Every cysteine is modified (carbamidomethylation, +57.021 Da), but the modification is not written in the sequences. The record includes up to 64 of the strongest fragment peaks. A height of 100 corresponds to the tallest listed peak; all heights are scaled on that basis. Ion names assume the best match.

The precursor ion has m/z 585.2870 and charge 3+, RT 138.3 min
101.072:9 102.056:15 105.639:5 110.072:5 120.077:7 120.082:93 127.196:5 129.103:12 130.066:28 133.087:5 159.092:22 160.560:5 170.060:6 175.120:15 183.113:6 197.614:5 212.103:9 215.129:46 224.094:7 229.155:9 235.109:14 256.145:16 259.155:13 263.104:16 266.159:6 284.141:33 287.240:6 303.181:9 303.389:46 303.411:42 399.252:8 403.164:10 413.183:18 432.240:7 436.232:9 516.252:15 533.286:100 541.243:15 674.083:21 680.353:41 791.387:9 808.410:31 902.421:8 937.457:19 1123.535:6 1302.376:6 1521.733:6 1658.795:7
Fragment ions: y1 +R at 175.120; y3 +NF at 436.232; y4 +P at 533.286; y5 +F at 680.353; y6 +Q at 808.410; y7 +E at 937.457; y8 +W at 1123.535; b2 +FD at 263.104; y6-17 at 791.387; b5-18 at 516.252; a2 at 235.109; int PN at 212.103; int PW-28 at 256.145; int PW at 284.141; int PWE at 413.183; int PWEQ at 541.243; imm. Q at 101.072; imm. E at 102.056; imm. F at 120.082; imm. W at 159.092
Interpretation: FDLSAPWEQFPNFR - 0.99
Mods: none
Elemental formula: C84H112N20O22
Monoisotopic mass: 1752.8260 Da
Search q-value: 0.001
Protein: NADH dehydrogenase [ubiquinone] iron-sulfur protein 3, mitochondrial (ND-30, Q9VZU4)
Residues: 235-248
Measured neutral mass: 1752.839 Da
Order taken from the database: F1-D2, L3-P6, N12-F13

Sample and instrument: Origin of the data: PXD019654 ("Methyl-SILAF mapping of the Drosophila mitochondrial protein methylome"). Sample organism: Drosophila melanogaster. For digestion, trypsin was used. Spectra were acquired by HCD fragmentation.